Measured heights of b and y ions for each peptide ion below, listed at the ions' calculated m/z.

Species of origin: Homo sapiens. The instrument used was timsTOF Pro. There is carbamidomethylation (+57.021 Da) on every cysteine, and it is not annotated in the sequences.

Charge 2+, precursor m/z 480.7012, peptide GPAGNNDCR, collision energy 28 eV
283.140 565 b4
335.150 820 y2
450.177 482 y3
564.219 158 y4
626.253 83 b7
678.262 551 y5
735.284 999 y6
806.321 744 y7

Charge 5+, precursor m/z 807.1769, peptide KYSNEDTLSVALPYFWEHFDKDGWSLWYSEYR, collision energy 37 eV
338.182 618 y2
369.159 296 b6++
379.198 388 b3
419.682 375 b7++
452.203 276 y6++
467.225 309 y3
519.741 66 b9++
554.257 946 y4
604.793 270 b11++
622.283 315 b5
661.335 348 b12++
717.320 999 y5
737.310 572 b6
795.373 434 y12++
838.358 421 b7
903.400 427 y6
926.420 177 y14++
951.442 447 b8
994.950 237 y15++
1016.484 401 y7
1022.489 72 b17++
1038.474 296 b9
1059.471 79 y16++
1103.516 204 y8
1137.542 138 b10
1152.511 66 y17++
1208.579 197 b11
1226.045 131 y18++
1356.103 375 y20++
1461.643 302 y11

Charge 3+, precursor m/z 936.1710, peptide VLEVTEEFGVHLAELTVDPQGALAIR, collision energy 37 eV
213.160 286 b2
288.203 321 y2
342.202 578 b3
359.240 110 y3
413.251 999 y8++
441.271 341 b4
470.764 231 y9++
472.324 115 y4
520.298 231 y10++
542.318 301 b5
543.361 50 y5
600.383 467 y6
620.814 512 b11++
627.364 246 y12++
671.361 221 b6
677.356 50 b12++
691.886 50 y13++
712.875 517 b13++
728.441 55 y7
777.396 171 b14++
800.404 110 b7
825.494 713 y8
833.938 391 b15++
852.476 100 y16++
884.462 356 b16++
930.521 251 y18++
940.521 839 y9
947.472 156 b8
991.509 266 b18++
1004.055 171 y19++
1004.494 391 b9
1039.589 301 y10
1040.036 130 b19++
1068.576 176 y20++
1103.562 115 b10
1133.097 361 y21++
1140.637 125 y11
1183.621 422 y22++
1224.636 256 b23++
1233.155 201 y23++
1253.721 70 y12
1297.677 276 y24++
1354.219 105 y25++
1424.742 50 b13
1666.869 50 b15

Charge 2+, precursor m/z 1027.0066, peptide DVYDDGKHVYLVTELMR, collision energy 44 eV
215.103 999 b2
493.193 172 b4
548.286 500 y4
608.220 468 b5
649.334 671 y5
665.241 343 b6
748.402 593 y6
793.336 983 b7
861.486 187 y7
930.395 203 b8
1029.464 937 b9
1260.677 156 y10
1445.793 749 y12

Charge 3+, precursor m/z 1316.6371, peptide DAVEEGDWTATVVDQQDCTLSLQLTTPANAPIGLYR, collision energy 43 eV
415.182 510 b4
508.288 612 y4
544.225 428 b5
601.246 489 b6
716.273 775 b7
718.425 489 y6
757.920 999 y14++
789.462 775 y7
814.462 448 y15++
902.353 224 b8
965.044 428 y18++
1003.400 204 b9
1071.595 285 y10
1074.438 775 b10
1166.602 224 y21++
1172.642 245 y11
1230.631 693 y22++
1274.554 245 b12
1288.145 856 y23++
1337.679 856 y24++
1387.213 224 y25++

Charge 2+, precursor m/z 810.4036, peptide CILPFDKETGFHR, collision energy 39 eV
274.122 523 b2
312.178 196 y2
387.206 355 b3
516.268 233 y4
617.315 999 y5
631.327 448 b5
746.354 784 b6
746.358 878 y6
874.449 383 b7
874.453 439 y7
989.480 215 y8
1003.492 318 b8
1104.539 345 b9
1233.601 458 y10
1346.685 570 y11

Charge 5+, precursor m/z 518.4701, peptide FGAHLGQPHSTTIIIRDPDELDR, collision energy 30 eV
356.182 518 b7++
403.230 177 y3
413.193 79 b4
473.238 323 b9++
508.244 451 y8++
516.754 439 b10++
526.277 366 b5
532.273 250 y4
564.786 999 y9++
567.278 652 b11++
583.299 225 b6
621.328 810 y10++
647.299 61 y5
674.344 366 b13++
677.870 286 y11++
711.357 432 b7
728.394 140 y12++
744.352 512 y6
787.428 152 b15++
808.410 426 b8
822.434 286 y14++
859.379 128 y7
945.469 366 b9
1029.032 250 b19++
1032.501 566 b10

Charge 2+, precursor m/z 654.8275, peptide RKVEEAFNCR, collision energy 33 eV
335.150 586 y2
384.272 799 b3
449.193 133 y3
513.314 453 b4
642.357 293 b5
667.298 999 y5
713.394 853 b6
796.341 773 y6
860.462 306 b7
925.383 293 y7
974.505 480 b8
1024.452 346 y8
1152.547 266 y9

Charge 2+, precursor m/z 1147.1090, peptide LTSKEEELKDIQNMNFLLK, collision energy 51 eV
373.281 176 y3
520.349 367 y4
559.309 999 b5
634.392 705 y5
688.351 691 b6
765.433 485 y6
817.394 617 b7
879.476 911 y7
930.478 426 b8
1007.534 309 y8
1058.573 294 b9
1120.618 588 y9
1173.600 191 b10
1235.645 411 y10
1286.684 191 b11
1363.740 382 y11
1414.742 176 b12

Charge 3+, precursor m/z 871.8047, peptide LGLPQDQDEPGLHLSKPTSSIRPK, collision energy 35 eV
509.308 506 b5
550.825 999 y10++
757.386 721 b14++
788.462 683 y7
809.475 557 y15++
873.997 594 y16++
885.515 139 y8
995.539 619 y18++
1117.082 619 y20++
1165.609 443 y21++

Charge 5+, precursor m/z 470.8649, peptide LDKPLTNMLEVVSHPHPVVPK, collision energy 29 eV
229.118 941 b2
244.166 999 y2
343.234 678 y3
454.266 241 b4
455.767 574 y8++
499.283 505 y9++
539.355 838 y5
548.817 712 y10++
567.350 115 b5
598.351 678 y11++
662.872 689 y12++
676.414 838 y6
773.467 609 y7
782.441 827 b7
1026.565 712 b9
1324.737 126 y12

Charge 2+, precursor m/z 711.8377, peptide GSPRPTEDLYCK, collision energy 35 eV
307.143 533 y2
398.215 959 b4
470.207 573 y3
583.291 826 y4
596.315 613 b6
698.318 559 y5
725.358 999 b7
840.385 666 b8
953.469 173 b9
1116.532 346 b10
1276.563 346 b11

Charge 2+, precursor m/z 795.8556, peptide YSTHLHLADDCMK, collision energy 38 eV
278.153 619 y2
438.184 619 y3
489.209 520 b4
553.211 999 y4
602.293 760 b5
668.238 859 y5
739.275 872 y6
739.352 380 b6
852.359 718 y7
852.436 295 b7
923.473 366 b8
989.418 676 y8
1102.502 155 y9
1153.527 155 b10
1444.598 422 b12